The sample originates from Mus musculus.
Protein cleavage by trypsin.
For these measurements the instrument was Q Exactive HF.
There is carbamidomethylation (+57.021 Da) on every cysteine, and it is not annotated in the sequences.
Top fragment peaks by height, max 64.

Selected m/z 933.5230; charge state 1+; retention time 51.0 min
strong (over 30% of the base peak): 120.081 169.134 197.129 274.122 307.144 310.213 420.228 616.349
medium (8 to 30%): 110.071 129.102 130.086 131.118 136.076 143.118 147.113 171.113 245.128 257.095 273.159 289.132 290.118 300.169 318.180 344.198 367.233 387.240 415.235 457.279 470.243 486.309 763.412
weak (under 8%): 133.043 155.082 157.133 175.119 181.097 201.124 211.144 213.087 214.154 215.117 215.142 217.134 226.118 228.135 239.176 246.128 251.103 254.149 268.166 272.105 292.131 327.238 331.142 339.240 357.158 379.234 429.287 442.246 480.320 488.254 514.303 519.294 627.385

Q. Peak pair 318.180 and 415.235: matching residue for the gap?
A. For a gap of 97.055, the match is proline (P), with residue mass 97.053.

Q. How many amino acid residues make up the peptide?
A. Residues: 8.

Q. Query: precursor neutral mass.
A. Evaluating 1 × (m/z − 1.00728) gives 932.516 Da.

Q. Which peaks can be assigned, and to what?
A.
- y1, 147.113
- y2, 307.144
- y3, 420.228
- y4, 519.294
- y5, 616.349
- y6, 763.412
- b2, 171.113
- b3, 318.180
- b4, 415.235
- b5, 514.303
- b6, 627.385
- y1-H2O, 129.102
- y2-H2O, 289.132
- a2, 143.118
- a4, 387.240
- a5, 486.309
- int PV-CO, 169.134
- int PV, 197.129
- int FP-CO, 217.134
- int FP, 245.128
- int LC-CO, 246.128
- int LC, 274.122
- int PVL, 310.213
- int FPV, 344.198
- int IFPV, 457.279
- int PVLC, 470.243
- Imm-F, 120.081
- Imm-C(cam), 133.043

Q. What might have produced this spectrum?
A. GIFPVLCK (confidence 0.99)

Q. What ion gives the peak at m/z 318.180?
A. m/z 318.180 is b3: the first 3 residues (GIF), charge 1+.

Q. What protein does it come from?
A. Pyruvate kinase PKM (Pkm, P52480), residues 468 to 475.

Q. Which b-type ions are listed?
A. b2, b3, b4, b5 and b6.